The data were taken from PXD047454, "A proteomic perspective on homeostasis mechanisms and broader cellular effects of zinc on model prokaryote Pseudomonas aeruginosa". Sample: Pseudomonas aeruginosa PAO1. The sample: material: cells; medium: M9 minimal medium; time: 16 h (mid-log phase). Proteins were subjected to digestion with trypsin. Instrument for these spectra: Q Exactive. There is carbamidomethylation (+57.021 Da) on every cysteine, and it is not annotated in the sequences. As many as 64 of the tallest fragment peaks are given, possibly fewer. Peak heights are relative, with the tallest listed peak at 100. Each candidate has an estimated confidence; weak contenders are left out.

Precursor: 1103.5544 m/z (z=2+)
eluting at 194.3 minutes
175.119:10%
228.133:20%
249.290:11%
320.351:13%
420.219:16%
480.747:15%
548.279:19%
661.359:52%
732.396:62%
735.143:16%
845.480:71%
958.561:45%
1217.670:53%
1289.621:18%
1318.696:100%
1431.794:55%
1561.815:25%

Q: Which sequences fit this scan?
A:
  VQDSTDEITQMILALQSGTR (very high)

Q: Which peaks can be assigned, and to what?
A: [(1318.696, "y12"), (845.480, "y8"), (732.396, "y7"), (1431.794, "y13"), (1217.670, "y11"), (661.359, "y6"), (958.561, "y9"), (228.133, "b2"), (548.279, "y5"), (420.219, "y4"), (175.119, "y1")]

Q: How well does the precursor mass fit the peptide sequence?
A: The theoretical m/z is 1103.5546, which gives an error of -0.2 ppm.